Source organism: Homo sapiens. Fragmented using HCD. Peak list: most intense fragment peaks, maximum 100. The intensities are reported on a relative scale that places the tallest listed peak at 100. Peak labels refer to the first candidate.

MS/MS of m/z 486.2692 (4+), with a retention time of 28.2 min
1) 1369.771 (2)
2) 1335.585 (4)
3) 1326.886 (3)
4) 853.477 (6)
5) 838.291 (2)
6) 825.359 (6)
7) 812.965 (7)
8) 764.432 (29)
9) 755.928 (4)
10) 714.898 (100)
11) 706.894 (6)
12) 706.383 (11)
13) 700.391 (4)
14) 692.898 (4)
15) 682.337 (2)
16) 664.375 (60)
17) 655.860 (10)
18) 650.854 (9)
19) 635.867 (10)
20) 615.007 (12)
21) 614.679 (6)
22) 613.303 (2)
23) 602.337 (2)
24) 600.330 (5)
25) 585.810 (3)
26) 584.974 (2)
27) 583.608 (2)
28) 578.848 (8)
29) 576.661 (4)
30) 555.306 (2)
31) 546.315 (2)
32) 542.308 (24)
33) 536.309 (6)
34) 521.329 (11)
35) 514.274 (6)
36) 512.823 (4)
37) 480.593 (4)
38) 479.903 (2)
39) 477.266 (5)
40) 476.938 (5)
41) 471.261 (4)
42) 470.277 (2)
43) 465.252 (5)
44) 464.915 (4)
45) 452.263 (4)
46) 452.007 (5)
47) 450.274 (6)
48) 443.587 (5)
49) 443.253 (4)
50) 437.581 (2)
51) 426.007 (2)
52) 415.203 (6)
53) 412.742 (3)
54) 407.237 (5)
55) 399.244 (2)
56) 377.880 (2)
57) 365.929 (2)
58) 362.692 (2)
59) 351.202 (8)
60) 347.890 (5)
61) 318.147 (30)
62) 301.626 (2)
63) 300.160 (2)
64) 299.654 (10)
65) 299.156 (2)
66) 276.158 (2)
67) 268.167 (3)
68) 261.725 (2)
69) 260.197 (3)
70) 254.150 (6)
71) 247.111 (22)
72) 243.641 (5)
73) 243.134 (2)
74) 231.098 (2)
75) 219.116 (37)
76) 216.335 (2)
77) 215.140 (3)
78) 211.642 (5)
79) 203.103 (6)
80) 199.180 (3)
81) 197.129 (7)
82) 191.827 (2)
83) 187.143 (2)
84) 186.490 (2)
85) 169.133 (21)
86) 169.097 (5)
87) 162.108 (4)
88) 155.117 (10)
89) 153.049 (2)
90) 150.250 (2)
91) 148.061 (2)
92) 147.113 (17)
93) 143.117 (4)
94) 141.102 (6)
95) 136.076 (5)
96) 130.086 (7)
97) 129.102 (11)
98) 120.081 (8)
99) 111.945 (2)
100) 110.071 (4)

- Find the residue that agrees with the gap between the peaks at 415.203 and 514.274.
  The interval measures 99.071 and matches valine (V), residue mass 99.068.

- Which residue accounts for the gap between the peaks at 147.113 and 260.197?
  Peak-to-peak difference 113.084; matches leucine or isoleucine (L/I), residue mass 113.084.

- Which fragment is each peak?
  y1 147.113, y2 260.197, y9 2+ 521.329, y9 3+ 347.890, y10 2+ 578.848, y11 2+ 635.867, y12 2+ 664.375, y12 3+ 443.253, y13 2+ 714.898, y13 3+ 476.938, y14 2+ 764.432, y15 2+ 812.965, y15 3+ 542.308, b2 247.111, b3 318.147, b4 415.203, b5 514.274, y1-H2O 129.102, y1-NH3 130.086, y9-NH3 2+ 512.823, y12-NH3 2+ 655.860, y13-NH3 2+ 706.383, y14-NH3 2+ 755.928, b3-CH4SO 254.150, b4-CH4SO 351.202, b5-CH4SO 450.274, a2 219.116, internal-AP-CO 141.102, internal-AP 169.097, internal-PV-CO 169.133, internal-PV 197.129, internal-EI-CO 215.140, internal-EI 243.134, internal-VAP 268.167, y12 3+ M+1 443.587

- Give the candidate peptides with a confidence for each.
  1. M[Oxidation]VAPVTGNDVGIRRAEIK (secure, 99%)